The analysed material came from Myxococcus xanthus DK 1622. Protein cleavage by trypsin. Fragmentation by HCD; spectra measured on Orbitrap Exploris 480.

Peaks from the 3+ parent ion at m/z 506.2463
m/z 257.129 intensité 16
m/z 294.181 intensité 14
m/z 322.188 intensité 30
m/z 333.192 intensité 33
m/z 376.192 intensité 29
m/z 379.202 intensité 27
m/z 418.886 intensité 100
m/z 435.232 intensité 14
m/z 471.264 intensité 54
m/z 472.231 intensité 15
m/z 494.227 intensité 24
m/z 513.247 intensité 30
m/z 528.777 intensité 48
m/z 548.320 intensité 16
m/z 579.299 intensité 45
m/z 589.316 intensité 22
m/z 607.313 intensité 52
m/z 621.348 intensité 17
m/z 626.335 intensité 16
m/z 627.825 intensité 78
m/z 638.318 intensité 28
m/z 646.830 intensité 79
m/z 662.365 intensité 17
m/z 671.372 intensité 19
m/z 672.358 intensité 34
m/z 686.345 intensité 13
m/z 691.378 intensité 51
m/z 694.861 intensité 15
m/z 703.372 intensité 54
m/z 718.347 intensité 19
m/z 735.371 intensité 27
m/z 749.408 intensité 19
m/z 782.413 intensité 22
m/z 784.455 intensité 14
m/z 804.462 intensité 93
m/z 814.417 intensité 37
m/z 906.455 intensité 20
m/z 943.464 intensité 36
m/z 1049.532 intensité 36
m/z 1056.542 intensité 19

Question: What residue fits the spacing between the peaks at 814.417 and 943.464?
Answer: Gap: 129.047 | Match: glutamate (E) | Residue mass: 129.043

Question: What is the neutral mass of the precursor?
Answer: First m/z − 1.00728, then × 3: 1515.717 Da.

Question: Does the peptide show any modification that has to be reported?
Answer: None to report.

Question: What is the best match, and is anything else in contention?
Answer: MMPTLESTLHSGGR (0.99)

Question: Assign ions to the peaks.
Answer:
ion	m/z
y4	376.192
y5 +H	513.247
y5^2+	257.129
y6 +L	626.335
y8 +ST	814.417
y9 +E	943.464
y9^2+	472.231
y10 +L	1056.542
y10^2+	528.777
y11^2+ +T	579.299
y12^2+ +P	627.825
y12^3+	418.886
Likely co-fragmented peptide: LLDKSNLQLDMTK/3 at m/z 506.95, with y3 379.202, y4 494.227, y5 607.313, b6 671.372, y6 735.371, b7 784.455, y9 1049.532